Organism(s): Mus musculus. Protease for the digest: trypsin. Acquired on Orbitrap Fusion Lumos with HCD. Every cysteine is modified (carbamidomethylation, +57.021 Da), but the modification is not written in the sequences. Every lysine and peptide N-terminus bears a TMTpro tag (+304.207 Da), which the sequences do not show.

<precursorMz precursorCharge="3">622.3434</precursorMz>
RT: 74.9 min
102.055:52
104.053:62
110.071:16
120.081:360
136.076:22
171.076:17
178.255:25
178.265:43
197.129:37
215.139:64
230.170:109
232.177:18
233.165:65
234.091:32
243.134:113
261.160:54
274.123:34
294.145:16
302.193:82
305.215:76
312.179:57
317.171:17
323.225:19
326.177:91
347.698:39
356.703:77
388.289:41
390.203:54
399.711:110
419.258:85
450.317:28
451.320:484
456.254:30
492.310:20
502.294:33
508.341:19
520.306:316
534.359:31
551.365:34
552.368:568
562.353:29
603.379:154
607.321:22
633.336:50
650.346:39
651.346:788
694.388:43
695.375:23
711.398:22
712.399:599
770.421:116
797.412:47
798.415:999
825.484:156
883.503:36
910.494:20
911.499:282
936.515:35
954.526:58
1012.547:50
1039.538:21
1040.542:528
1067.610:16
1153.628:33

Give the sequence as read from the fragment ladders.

Precursor record: m/z 622.3434 | charge 3+ | neutral mass 1864.008 Da.

The y ladder begins at 19.018 (water plus a proton) and is read from the C-terminus:
y1 451.320: +432.302 = K(+304.21)
y2 552.368: +101.048 = T
y3 712.399: +160.031 = C(+57.02)
y4 825.484: +113.085 = L/I
y5 954.526: +129.042 = E
y6 1067.610: +113.084 = L/I
From the final y ion to the whole peptide (MH+): 797.41 = a gap that this step does not resolve

We read the b series from the N-terminus, starting from a proton (1.007):
b1 419.258: +418.251 = N with the terminal +304.21
b2 520.306: +101.048 = T
b3 651.346: +131.040 = M
b4 798.415: +147.069 = F
b5 911.499: +113.084 = L/I
b6 1040.542: +129.043 = E
b7 1153.628: +113.086 = L/I
Final b -> MH+ less water: 693.38 = a gap that this step does not resolve

It matches NTMFLEICTK, which is 1864.008 Da by calculation. Note that the steps do not separate L from I.

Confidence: 99%
Interpreted peaks:
* 102.055 = immonium E
* 104.053 = immonium M
* 120.081 = immonium F
* 215.139 = LE-CO internal
* 233.165 = FL-CO internal
* 243.134 = LE internal
* 261.160 = FL internal
* 274.123 = IC internal
* 305.215 = whole tag
* 347.698 = y3-H2O^2
* 356.703 = y3^2
* 390.203 = FLE internal
* 419.258 = b1
* 451.320 = y1
* 492.310 = a2
* 502.294 = b2-H2O
* 520.306 = b2
* 534.359 = y2-H2O
* 552.368 = y2
* 633.336 = b3-H2O
* 651.346 = b3
* 694.388 = y3-H2O
* 695.375 = y3-NH3
* 712.399 = y3
* 770.421 = a4
* 798.415 = b4
* 825.484 = y4
* 883.503 = a5
* 911.499 = b5
* 936.515 = y5-H2O
* 954.526 = y5
* 1012.547 = a6
* 1040.542 = b6
* 1067.610 = y6
* 1153.628 = b7